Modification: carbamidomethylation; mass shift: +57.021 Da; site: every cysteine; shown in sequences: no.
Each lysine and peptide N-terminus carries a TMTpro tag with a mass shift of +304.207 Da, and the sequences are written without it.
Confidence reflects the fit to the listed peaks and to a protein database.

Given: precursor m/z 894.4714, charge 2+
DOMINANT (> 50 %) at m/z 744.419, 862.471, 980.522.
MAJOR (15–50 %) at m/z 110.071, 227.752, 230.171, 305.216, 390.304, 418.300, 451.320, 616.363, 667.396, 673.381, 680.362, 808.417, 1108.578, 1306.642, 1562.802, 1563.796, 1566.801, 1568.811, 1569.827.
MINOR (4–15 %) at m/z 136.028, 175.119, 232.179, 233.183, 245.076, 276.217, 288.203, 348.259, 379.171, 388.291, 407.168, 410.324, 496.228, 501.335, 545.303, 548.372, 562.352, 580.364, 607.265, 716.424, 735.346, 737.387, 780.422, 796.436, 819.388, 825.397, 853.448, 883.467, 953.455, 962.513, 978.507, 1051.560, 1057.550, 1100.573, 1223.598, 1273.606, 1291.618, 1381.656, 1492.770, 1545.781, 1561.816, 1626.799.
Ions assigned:
451.32  y1
580.36  y2
667.40  y3
796.44  y4
883.47  y5
980.52  y6
1051.56  y7
1108.58  y8
1223.60  y9
418.30  b1
680.36  b3
737.39  b4
808.42  b5
562.35  y2-H2O
962.51  y6-H2O
1306.64  y10-CH4SO
501.34  b2-CH4SO
616.36  b3-CH4SO
673.38  b4-CH4SO
744.42  b5-CH4SO
1057.55  b8-CH4SO
390.30  a1
780.42  a5
862.47  precursor-CH4SO(2+)
305.22  cleaved tag
Potential peptides:
1. LM[Oxidation]DGAPSESEK (99%)
Mods: oxidation on M2
Molecular formula: C63[13C]14H128N14[15N]4O27S
Precursor error: +0.8 ppm
Matched intensity: 62%
Backbone bonds with an ion: 10 of 10
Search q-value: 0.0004
From protein: Histone-lysine N-methyltransferase SMYD3 (SMYD3, Q9H7B4)
Species: Homo sapiens
Order not shown by the fragments: none

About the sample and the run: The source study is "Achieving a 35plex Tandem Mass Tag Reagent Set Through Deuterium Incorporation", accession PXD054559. Sample organism: Homo sapiens. Recorded for this sample: material: cells. Enzyme: trypsin. Fragmentation: HCD.